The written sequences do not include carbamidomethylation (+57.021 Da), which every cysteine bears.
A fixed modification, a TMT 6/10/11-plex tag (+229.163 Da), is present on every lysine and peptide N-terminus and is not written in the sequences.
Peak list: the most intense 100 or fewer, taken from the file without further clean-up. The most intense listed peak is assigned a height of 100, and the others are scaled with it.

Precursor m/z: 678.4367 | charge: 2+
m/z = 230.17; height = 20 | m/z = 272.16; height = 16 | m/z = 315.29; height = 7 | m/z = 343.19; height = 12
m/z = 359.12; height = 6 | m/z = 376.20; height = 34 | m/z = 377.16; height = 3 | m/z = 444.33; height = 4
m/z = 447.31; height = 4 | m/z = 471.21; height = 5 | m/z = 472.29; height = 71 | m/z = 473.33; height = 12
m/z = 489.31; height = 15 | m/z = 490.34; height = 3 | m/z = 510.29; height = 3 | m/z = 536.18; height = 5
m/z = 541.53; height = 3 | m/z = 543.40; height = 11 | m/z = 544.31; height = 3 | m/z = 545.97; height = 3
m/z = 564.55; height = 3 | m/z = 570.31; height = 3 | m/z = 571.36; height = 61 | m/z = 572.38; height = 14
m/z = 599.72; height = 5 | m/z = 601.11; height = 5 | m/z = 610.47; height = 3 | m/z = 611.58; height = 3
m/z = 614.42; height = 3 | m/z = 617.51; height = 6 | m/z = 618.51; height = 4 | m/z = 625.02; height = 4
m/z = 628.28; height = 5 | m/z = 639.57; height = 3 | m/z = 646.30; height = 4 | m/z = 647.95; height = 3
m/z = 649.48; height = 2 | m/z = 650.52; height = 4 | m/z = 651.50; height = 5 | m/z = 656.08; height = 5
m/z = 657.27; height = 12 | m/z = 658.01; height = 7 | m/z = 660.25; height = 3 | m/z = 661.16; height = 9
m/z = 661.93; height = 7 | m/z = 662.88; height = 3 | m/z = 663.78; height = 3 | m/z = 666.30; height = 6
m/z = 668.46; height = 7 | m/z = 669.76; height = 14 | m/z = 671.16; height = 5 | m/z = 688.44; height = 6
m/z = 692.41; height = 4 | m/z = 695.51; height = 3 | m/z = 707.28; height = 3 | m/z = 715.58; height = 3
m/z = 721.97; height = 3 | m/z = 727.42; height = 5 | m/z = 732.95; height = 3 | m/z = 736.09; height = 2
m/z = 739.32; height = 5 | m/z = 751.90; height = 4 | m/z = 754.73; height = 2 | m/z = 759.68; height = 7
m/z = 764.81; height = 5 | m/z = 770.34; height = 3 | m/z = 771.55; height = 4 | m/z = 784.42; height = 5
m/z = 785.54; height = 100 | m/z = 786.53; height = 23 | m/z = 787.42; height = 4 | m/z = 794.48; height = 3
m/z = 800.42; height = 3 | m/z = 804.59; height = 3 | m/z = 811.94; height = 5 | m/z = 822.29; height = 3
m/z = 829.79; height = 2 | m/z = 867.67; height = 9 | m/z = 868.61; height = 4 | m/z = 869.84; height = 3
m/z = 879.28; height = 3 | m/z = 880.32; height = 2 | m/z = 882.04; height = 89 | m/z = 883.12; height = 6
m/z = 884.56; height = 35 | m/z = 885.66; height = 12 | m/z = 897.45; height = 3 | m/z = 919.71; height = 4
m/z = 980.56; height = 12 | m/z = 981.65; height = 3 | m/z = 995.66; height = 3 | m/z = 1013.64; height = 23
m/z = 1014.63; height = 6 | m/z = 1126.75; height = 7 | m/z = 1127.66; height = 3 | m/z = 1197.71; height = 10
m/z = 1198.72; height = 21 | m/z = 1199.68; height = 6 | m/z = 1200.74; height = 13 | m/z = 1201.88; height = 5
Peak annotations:
- y(1)+ +K, 376.20
- y(2)+ +L, 489.31
- y(3)+ +Q, 617.51
- y(4)+ +A, 688.44
- y(5)+ +P, 785.54
- y(6)+ +V, 884.56
- y(7)+ +E, 1013.64
- b(1)+ +I, 343.19
- b(2)+ +E, 472.29
- b(3)+ +V, 571.36
- b(4)+ +P, 668.46
- b(7)+ +AQL, 980.56
- y(7)-H2O+, 995.66
- a(1)+, 315.29
- a(2)+, 444.33
- a(3)+, 543.40
- b(6)+ or y(6)-NH3+, 867.67
- prec-H2O++, 669.76
- y(1)+ M+1, 377.16
- b(2)+ M+1, 473.33
- y(2)+ M+1, 490.34
- b(3)+ M+1, 572.38
- y(5)+ M+1, 786.53
- y(6)+ M+1, 885.66
- b(7)+ M+1, 981.65
- y(7)+ M+1, 1014.63
Likeliest peptide: IEVPAQLK (0.99)
Calculated mass: 1354.8590 Da
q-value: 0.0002
Residues the ladder does not order: none

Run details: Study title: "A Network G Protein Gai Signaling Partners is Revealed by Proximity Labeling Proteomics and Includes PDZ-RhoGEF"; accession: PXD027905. Sampled organism(s): Homo sapiens. The study used BioID2 proximity labeling in intact cells to find proteins that selectively interact with the GTP-bound (active) form of Gαi1. Biotinylated proteins from cells expressing BioID2-tagged Gαi1 constructs, including a constitutively active mutant, were compared by TMT 10-plex quantitative proteomics. All conditions are multiplexed in one pooled, fractionated sample. The protease used was trypsin. MS2 spectra: CID, acquired on Orbitrap Fusion. The fragment scans are low resolution (about ±0.5 m/z).